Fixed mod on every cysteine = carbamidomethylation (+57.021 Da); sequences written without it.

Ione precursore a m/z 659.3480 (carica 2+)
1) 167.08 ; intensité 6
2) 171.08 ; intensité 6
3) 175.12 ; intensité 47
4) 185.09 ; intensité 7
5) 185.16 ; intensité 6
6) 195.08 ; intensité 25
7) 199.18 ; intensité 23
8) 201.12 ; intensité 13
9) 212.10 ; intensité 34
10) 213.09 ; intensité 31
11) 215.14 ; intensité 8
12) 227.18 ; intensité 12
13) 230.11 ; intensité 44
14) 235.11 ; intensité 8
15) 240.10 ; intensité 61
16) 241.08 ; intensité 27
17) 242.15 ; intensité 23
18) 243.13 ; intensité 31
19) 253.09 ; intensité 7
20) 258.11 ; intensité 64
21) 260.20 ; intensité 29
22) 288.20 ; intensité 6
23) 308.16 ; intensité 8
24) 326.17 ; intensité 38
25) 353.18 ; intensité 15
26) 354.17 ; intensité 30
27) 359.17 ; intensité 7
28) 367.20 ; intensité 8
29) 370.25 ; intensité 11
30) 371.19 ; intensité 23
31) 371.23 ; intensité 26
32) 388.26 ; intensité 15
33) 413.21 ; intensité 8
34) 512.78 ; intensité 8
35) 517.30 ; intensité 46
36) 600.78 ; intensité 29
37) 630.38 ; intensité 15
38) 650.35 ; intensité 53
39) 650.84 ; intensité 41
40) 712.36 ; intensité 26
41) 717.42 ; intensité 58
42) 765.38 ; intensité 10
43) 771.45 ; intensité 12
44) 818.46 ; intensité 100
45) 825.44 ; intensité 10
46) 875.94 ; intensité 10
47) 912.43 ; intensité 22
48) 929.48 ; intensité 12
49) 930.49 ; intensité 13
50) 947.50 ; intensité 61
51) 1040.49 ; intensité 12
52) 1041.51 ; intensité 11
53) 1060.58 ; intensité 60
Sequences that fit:
1. QEIETSLEQLK (0.99)
Formula: C56H96N14O22
Monoisotopic mass: 1316.6824 Da
Mass error: -0.7 ppm
Share of listed intensity explained: 62%
Backbone bonds with an ion: 8 of 10
From protein: YecA family protein (PA1440, Q9I3Q7)
Position in protein: 66-76
Taxon: Pseudomonas aeruginosa
Matched peaks: 201.12 int(SL); 215.14 int(EI-CO); 230.11 a2; 240.10 b2-H2O; 241.08 b2-NH3; 242.15 int(QL); 243.13 int(EI); 258.11 b2; 260.20 y2; 353.18 b3-H2O; 354.17 b3-NH3; 370.25 y3-H2O; 371.19 b3; 371.23 y3-NH3; 388.26 y3; 517.30 y4; 630.38 y5; 717.42 y6; 818.46 y7; 912.43 b8-H2O; 929.48 y8-H2O; 930.49 y8-H2O+i; 947.50 y8; 1040.49 b9-H2O; 1060.58 y9

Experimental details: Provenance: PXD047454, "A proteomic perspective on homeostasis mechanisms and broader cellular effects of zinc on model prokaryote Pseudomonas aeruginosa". The specimen is from Pseudomonas aeruginosa PAO1. Recorded for this sample: material: cells; medium: M9 minimal medium; time: 16 h (mid-log phase). Digestion enzyme: trypsin. Instrument of acquisition: Q Exactive.